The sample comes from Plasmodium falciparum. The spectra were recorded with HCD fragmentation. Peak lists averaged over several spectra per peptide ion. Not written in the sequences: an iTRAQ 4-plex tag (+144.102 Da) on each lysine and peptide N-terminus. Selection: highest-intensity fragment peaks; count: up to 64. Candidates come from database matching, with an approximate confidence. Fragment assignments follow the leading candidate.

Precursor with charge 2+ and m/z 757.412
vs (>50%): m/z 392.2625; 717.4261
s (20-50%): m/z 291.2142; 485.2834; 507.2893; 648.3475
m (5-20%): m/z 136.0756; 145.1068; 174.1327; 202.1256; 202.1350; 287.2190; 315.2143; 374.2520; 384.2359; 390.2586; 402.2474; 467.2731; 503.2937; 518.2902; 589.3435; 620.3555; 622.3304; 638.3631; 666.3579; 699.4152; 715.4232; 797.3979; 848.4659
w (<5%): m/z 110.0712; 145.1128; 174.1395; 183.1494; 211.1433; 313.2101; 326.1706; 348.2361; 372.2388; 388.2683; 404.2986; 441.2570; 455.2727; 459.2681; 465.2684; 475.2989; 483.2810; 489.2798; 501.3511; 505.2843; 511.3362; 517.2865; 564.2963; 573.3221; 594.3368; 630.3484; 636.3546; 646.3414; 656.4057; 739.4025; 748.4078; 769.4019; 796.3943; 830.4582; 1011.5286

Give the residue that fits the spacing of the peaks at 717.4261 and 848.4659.
A residue mass of 131.0405, that of methionine (M), matches the observed gap of 131.0398.

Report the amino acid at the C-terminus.
The residue is lysine (K).

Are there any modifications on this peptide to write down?
No.

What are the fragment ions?
m/z 291.2142: y1
m/z 392.2625: y2
m/z 507.2893: y3
m/z 717.4261: y5
m/z 848.4659: y6
m/z 1011.5286: y7
m/z 315.2143: b2
m/z 402.2474: b3
m/z 503.2937: b4
m/z 666.3579: b5
m/z 797.3979: b6
m/z 489.2798: y3-H2O
m/z 699.4152: y5-H2O
m/z 830.4582: y6-H2O
m/z 384.2359: b3-H2O
m/z 485.2834: b4-H2O
m/z 648.3475: b5-H2O
m/z 287.2190: a2
m/z 374.2520: a3
m/z 475.2989: a4
m/z 638.3631: a5
m/z 769.4019: a6
m/z 748.4078: parent-H2O++
m/z 183.1494: int. PI-CO
m/z 211.1433: int. PI
m/z 326.1706: int. PID
m/z 136.0756: imm(Y)
m/z 145.1068: cleaved tag

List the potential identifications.
  GISTYMPIDTK | 99%

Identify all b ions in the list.
b2, b3, b4, b5 and b6.

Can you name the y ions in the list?
y1, y2, y3, y5, y6 and y7.

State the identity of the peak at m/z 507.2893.
m/z 507.2893 is due to y3, that is, the last 3 residues (DTK), charge 1+.